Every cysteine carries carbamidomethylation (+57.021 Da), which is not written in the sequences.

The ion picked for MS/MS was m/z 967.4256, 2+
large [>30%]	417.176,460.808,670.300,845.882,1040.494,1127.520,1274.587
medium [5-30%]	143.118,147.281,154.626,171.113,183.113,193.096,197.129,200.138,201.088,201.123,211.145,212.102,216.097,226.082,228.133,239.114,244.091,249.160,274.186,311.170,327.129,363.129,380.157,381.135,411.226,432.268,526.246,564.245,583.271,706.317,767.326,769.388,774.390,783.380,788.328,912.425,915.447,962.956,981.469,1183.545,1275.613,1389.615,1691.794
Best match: ENPGFDFSGAEISGN[Deamidated]YTK
Certainty: 99%
Formula: C85H120N20O32 | Error: -0.6 ppm | Explained intensity: 59% | Backbone bonds with an ion: 11 of 17 | Protein's organism: Homo sapiens | Order not shown by the fragments: E1-N2, P3-F5, G9-A10, Y16-K18
Matched peaks:
| m/z | ion |
|---|---|
| 183.113 | int(IS-H2O) |
| 201.088 | int(AE) |
| 201.123 | int(IS) |
| 212.102 | int(NP) |
| 216.097 | a(2) |
| 226.082 | b(2)-H2O |
| 244.091 | b(2) |
| 380.157 | b(4)-H2O |
| 381.135 | b(4)-NH3 |
| 411.226 | y(3) |
| 417.176 | int(PGFD) |
| 526.246 | y(4) |
| 564.245 | int(PGFDF) |
| 583.271 | y(5) |
| 670.300 | y(6) |
| 783.380 | y(7) |
| 845.882 | y(16)++ |
| 912.425 | y(8) |
| 1040.494 | y(10) |
| 1127.520 | y(11) |
| 1274.587 | y(12) |
| 1389.615 | y(13) |

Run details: Sampled organism(s): Homo sapiens. The sample: strain: U2OS; material: whole cell lysate; method: SILAC (light vs heavy arginine), Q Exactive Top10 DDA. Digestion: trypsin. Ion dissociation was performed by HCD.